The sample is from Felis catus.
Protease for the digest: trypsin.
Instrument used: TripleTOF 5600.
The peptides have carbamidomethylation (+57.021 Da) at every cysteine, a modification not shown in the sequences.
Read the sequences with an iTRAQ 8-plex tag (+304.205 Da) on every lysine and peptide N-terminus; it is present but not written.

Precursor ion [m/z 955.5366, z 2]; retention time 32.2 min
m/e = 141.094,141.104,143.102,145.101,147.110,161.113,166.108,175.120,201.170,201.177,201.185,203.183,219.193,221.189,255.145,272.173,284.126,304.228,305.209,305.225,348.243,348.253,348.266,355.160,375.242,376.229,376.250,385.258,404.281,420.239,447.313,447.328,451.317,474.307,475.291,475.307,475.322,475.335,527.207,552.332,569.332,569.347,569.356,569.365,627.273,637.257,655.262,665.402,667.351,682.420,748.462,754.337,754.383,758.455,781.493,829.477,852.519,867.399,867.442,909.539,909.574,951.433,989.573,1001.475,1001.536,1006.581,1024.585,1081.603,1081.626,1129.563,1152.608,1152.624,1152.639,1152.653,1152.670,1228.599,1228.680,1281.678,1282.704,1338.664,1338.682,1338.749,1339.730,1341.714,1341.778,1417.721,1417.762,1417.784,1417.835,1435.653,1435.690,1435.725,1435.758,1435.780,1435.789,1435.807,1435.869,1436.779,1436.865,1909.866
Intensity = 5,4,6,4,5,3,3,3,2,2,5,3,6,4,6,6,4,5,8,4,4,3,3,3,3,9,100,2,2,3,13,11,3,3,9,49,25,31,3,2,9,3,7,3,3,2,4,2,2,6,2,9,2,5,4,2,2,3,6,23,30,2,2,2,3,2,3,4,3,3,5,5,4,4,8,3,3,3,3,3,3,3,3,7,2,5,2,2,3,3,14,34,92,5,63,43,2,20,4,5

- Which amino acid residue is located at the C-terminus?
  The residue is arginine (R).

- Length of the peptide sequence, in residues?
  17 residues.

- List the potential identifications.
  AVPGEAGDGAVLPSLPR (near certain)

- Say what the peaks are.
  y1: 175.120
y2-17: 255.145
y2: 272.173
int PGE: 284.126
a1: 348.253
int PGEA: 355.160
b1: 376.250
y3: 385.258
a2: 447.328
b2: 475.322
int PGEAGD: 527.207
y5: 569.347
y6-17: 665.402
y6: 682.420
y7: 781.493
b6: 829.477
y8: 852.519
y9: 909.539
b8: 1001.536
y10-18: 1006.581
y10: 1024.585
y11: 1081.603
b10: 1129.563
y12: 1152.639
y13: 1281.678
y14: 1338.682
b12: 1341.714
y15-18: 1417.762
y15: 1435.758

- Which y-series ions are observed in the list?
  y1, y2, y3, y5, y6, y7, y8, y9, y10, y11, y12, y13, y14 and y15.

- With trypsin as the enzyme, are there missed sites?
  The peptide contains none.

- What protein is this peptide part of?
  Regulator of microtubule dynamics protein 3 (RMDN3, A0ABI7XJ25), residues 68 to 84.

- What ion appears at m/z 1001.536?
  m/z 1001.536, ion b8, the first 8 residues (AVPGEAGD), charge 1+.